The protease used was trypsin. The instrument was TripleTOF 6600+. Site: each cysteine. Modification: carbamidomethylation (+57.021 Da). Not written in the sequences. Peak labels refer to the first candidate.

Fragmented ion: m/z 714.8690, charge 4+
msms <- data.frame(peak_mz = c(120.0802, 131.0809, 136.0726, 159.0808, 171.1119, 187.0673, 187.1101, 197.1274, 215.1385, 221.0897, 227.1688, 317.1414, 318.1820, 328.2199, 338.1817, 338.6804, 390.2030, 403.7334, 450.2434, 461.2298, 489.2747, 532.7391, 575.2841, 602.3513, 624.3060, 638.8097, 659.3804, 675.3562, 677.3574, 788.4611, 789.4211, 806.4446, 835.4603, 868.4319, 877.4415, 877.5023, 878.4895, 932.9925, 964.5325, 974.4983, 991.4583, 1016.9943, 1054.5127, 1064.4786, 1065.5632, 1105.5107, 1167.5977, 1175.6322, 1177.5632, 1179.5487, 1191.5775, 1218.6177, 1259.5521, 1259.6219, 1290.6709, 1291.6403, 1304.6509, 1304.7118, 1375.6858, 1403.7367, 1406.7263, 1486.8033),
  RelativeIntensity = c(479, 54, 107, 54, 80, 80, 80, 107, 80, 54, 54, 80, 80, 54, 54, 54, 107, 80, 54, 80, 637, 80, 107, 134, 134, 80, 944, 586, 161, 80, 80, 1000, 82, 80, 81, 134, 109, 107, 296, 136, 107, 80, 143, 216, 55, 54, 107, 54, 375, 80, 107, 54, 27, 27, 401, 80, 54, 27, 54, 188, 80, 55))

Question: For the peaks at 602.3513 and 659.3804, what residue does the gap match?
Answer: The gap is 57.0291, which matches glycine (G), residue mass 57.0215.

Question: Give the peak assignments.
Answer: imm F (120.0802), int(GI) (171.1119), b2 (187.1101), int(IT-H2O) (197.1274), int(IT) (215.1385), int(FGI) (318.1820), int(IIT) (328.2199), y3 (390.2030), y7^2+ (403.7334), y4 (489.2747), b9^2+ (532.7391), y5 (602.3513), y6 (659.3804), y7-NH3 (789.4211), y7 (806.4446), y8 (877.5023), y9 (964.5325), y19-NH3^2+ (974.4983), b19-H2O^2+ (1016.9943), b9 (1064.4786), y10 (1065.5632), b10 (1177.5632), b11 (1290.6709), b12 (1403.7367)

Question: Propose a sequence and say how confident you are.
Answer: VSSWFREGDIIITETGTSAFGIVQSR - confident

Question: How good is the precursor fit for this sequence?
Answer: That is an error of +0.5 ppm, since the calculated m/z is 714.8686.

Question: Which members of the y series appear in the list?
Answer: y3, y4, y5, y6, y7, y8, y9 and y10.

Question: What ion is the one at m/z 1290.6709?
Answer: The peak at m/z 1290.6709 is b11: the first 11 residues (VSSWFREGDII), charge 1+.

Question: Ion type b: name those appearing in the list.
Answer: b2, b9, b10, b11 and b12.